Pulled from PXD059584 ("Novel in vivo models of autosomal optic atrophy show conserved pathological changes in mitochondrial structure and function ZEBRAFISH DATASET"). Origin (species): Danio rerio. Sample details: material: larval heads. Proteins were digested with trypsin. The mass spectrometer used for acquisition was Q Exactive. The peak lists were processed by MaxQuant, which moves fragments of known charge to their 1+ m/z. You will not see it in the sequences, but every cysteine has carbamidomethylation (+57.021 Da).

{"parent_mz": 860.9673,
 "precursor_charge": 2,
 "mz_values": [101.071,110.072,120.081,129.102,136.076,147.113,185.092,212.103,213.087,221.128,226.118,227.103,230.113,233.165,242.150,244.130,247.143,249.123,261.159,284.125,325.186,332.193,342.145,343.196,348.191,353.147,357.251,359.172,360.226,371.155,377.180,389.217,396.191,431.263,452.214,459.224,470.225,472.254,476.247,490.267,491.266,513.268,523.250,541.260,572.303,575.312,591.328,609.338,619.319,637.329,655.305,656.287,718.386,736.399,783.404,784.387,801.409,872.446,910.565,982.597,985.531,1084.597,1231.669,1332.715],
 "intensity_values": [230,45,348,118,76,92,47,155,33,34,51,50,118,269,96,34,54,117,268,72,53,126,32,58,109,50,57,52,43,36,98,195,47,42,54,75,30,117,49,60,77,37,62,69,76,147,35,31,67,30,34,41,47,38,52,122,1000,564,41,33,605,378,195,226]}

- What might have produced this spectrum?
  FLQTFVLAPEGSVANK
Probability correct: 99%

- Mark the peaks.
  {"immonium Q": 101.07, "immonium F": 120.08, "y1-H2O": 129.10, "y1": 147.11, "int QT-H2O": 212.10, "int TF-CO": 221.13, "int PE": 227.10, "int QT": 230.11, "a2": 233.17, "int LQ": 242.15, "y2-NH3": 244.13, "int FV": 247.14, "int TF": 249.12, "b2": 261.16, "int PEG": 284.13, "int LQT-H2O": 325.19, "y3": 332.19, "int LQT": 343.20, "int TFV": 348.19, "int QTF-H2O": 359.17, "int FVL": 360.23, "int PEGS": 371.16, "int QTF": 377.18, "b3": 389.22, "y4": 431.26, "int PEGSV": 470.23, "b4-H2O": 472.25, "int QTFV": 476.25, "b4": 490.27, "int PEGSVA": 541.26, "y6": 575.31, "a5": 609.34, "b5-H2O": 619.32, "b5": 637.33, "b6-H2O": 718.39, "b6": 736.40, "y8-H2O": 783.40, "y8-NH3": 784.39, "y8": 801.41, "y9": 872.45, "y10": 985.53, "y11": 1084.60, "y12": 1231.67, "y13": 1332.72}

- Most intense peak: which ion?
  Identity of m/z 801.409: y8 - the last 8 residues (PEGSVANK), charge 1+.

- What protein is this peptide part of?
  Ras GTPase-activating protein-binding protein 2 isoform X1 (g3bp2a, A0AC58J3I1), residues 108 to 123.